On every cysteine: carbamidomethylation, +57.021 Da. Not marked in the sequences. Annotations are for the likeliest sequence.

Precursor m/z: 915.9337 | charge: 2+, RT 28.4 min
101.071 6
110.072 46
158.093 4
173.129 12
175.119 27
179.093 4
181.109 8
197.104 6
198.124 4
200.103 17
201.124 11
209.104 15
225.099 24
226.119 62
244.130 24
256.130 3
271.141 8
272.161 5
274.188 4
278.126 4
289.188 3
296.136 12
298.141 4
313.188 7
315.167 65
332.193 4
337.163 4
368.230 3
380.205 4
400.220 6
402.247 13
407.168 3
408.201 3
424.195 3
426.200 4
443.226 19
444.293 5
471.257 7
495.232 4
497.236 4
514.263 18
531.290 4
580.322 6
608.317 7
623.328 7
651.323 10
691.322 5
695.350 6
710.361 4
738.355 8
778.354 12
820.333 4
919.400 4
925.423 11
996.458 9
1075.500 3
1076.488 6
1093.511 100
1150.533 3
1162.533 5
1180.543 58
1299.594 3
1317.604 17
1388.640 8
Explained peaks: 101.071 imm(Q) | 110.072 imm(H) | 158.093 y1-NH3 | 175.119 y1 | 181.109 int. AH-CO | 197.104 int. HS-CO | 200.103 int. AQ | 209.104 int. AH | 225.099 int. HS | 226.119 b2-H2O | 244.130 b2 | 256.130 int. SPA | 271.141 int. AQA | 274.188 y2 | 278.126 int. AHS-H2O | 296.136 int. AHS | 313.188 int. IAQ | 315.167 b3 | 337.163 int. QAH | 402.247 y3 | 408.201 int. AQAH | 424.195 int. QAHS | 426.200 b4-NH3 | 443.226 b4 | 497.236 b5-NH3 | 514.263 b5 | 531.290 y4 | 623.328 a6 | 651.323 b6 | 691.322 y5 | 710.361 a7 | 738.355 b7 | 778.354 y6 | 925.423 y7 | 996.458 y8 | 1075.500 y9-H2O | 1076.488 y9-NH3 | 1093.511 y9 | 1162.533 y10-H2O | 1180.543 y10 | 1299.594 y11-H2O | 1317.604 y11 | 1388.640 y12
Peptide: [Carbamyl]-SIAQAHSPAFSCEQVR, probability 0.99
Calculated mass: 1829.8479 Da
Cleavages seen: 14 of 15
Protein's organism: Homo sapiens
Precursor neutral mass: 1829.853 Da
Order not fixed by the main ion series: S1-I2

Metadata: The origin of the sample is Homo sapiens. Experimental condition: clinical group: histologically normal; time: adult; material: monocytes; extract: basic reversed-phase peptide fractionation; method: basic reversed-phase fractionation, LTQ Orbitrap Velos; fraction: 14. Fragmentation was done with HCD.